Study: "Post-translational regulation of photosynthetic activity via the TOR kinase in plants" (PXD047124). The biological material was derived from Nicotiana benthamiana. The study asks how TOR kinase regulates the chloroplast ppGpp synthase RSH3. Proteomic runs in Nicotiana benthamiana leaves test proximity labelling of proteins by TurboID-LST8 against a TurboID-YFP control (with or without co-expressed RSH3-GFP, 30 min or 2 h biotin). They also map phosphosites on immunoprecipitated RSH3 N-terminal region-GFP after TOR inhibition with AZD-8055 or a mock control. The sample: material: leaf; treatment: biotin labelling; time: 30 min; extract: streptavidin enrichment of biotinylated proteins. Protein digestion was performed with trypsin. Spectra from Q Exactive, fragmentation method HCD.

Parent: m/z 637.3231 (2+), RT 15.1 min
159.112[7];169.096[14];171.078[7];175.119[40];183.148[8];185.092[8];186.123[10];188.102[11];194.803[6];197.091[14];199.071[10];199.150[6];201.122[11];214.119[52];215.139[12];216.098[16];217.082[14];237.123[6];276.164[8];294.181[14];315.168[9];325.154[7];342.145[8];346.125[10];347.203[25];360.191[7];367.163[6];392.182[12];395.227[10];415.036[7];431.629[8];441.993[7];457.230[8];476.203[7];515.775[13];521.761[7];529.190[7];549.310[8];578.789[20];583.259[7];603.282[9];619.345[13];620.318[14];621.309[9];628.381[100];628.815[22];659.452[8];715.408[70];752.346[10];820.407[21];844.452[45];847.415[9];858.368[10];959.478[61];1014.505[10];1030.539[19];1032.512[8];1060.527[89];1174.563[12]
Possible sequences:
* VNTDESPAIATR | confident
Modified residues: none
Chemical formula: C52H88N16O21
Bonds covered: 9 of 11
Measured neutral mass: 1272.632 Da
Order taken from the database: P7-I9
Ions assigned:
ion	m/z
y1	175.12
y2	276.16
y3	347.20
y6	628.38
y7	715.41
y8	844.45
y9	959.48
y10	1060.53
y11	1174.56
b2	214.12
b3	315.17
y10-H2O²⁺	521.76
y11-H2O²⁺	578.79
b2-NH3	197.09
a2	186.12
p-NH3²⁺	628.82
internal-PA	169.10
internal-SP	185.09
internal-NT-CO	188.10
internal-TD-H2O	199.07
internal-NT	216.10
internal-TD	217.08
internal-TDE	346.13